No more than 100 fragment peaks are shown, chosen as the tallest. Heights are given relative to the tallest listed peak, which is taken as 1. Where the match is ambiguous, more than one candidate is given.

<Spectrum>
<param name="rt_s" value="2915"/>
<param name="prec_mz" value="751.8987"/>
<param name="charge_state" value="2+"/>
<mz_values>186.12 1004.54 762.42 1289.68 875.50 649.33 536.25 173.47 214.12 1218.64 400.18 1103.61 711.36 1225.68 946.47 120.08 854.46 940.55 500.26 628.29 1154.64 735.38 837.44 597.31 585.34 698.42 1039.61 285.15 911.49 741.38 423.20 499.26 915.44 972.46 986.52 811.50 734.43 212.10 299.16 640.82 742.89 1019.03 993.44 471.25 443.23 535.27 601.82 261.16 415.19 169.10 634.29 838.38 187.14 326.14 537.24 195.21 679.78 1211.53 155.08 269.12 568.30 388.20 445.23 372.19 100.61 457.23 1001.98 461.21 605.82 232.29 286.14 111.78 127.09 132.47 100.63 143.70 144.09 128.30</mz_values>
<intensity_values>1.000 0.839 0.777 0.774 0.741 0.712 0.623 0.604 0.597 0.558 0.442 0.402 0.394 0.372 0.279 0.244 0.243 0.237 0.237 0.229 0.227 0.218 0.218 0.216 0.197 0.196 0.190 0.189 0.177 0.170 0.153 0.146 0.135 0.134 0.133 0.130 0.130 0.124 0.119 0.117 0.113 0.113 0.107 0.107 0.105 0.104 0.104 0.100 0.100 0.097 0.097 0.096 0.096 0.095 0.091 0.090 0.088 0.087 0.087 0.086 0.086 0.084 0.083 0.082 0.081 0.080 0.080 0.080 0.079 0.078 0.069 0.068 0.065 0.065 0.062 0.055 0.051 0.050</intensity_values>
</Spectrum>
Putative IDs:
1) NVADVELLLM(ox)QNK | 99%
Mods: oxidation on M10 | Molecular formula: C64H111N17O22S | Calculated monoisotopic mass: 1501.7810 Da | Protein: 60S ribosomal protein L32 (rpl32b, B6JYA4) | Protein positions: 75-87 | Organism: Schizosaccharomyces japonicus | Observed mass: 1501.783 Da
Annotation: y2 at 261.16, y4 at 536.25, y5 at 649.33, y6 at 762.42, y7 at 875.50, y8 at 1004.54, y9 at 1103.61, y10 at 1218.64, y11 at 1289.68, b2 at 214.12, b3 at 285.15, b4 at 400.18, b5 at 499.26, b6 at 628.29, b7 at 741.38, b8 at 854.46, y3-NH3 at 372.19, y5-CH4SO at 585.34, y6-CH4SO at 698.42, y7-CH4SO at 811.50, y8-CH4SO at 940.55, y9-CH4SO at 1039.61, y10-CH4SO at 1154.64, y11-CH4SO at 1225.68, b8-NH3 at 837.44, a2 at 186.12, a5 at 471.25, precursor-H2O 2+ at 742.89, internal VAD at 286.14, internal DVEL at 457.23

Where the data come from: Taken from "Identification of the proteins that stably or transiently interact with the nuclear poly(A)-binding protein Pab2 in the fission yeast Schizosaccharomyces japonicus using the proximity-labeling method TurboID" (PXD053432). Origin (species): Schizosaccharomyces japonicus. Conditions of this sample: material: vegetative cells; genotype: Pab2-TurboID fusion; treatment: bait: Pab2-TurboID proximity labeling; extract: streptavidin enrichment of biotinylated proteins. Protein digestion was performed with trypsin. The instrument was Orbitrap Fusion, and the fragmentation method was HCD.